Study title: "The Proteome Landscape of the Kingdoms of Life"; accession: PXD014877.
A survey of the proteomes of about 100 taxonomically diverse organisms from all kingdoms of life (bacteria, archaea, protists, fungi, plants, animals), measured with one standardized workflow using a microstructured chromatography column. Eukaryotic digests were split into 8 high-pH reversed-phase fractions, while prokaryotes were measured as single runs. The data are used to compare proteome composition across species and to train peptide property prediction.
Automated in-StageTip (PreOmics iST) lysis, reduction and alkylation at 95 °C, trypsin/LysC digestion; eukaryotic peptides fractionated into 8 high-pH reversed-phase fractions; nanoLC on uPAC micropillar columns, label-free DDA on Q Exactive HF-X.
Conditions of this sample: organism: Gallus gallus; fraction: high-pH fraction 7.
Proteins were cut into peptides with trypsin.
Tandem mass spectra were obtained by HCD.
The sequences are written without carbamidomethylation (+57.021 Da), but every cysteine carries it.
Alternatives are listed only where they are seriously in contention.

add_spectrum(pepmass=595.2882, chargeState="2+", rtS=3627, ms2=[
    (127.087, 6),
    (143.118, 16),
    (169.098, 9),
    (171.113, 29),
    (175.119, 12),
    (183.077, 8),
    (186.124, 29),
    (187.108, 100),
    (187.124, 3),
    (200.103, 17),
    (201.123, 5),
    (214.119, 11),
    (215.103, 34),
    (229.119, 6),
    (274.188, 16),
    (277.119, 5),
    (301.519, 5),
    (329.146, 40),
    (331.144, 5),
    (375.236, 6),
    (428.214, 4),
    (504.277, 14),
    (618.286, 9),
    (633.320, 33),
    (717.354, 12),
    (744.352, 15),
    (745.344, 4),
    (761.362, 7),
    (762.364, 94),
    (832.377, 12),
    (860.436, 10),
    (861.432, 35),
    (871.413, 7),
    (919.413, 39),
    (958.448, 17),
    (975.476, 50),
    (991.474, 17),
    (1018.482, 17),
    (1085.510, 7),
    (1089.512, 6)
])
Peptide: DVNVEEETVR, firm, 99%
Modifications: none | Formula: C48H80N14O21 | Precursor error: -0.3 ppm | Bond coverage: 8 of 9 | Precursor neutral mass: 1188.562 Da | Order taken from the database: D1-V2
Fragment assignments: a2+ 187.108; y6+ 762.364; y8+ 975.476; b3+ 329.146; y7+ 861.432; b2+ 215.103; y5+ 633.320; VN-CO internal 186.124; y8-NH3+ 958.448; y2+ 274.188; y6-H2O+ 744.352; y4+ 504.277; y1+ 175.119; VN internal 214.119; y3+ 375.236; VE internal 229.119; TV internal 201.123; y6-NH3+ 745.344; b4+ 428.214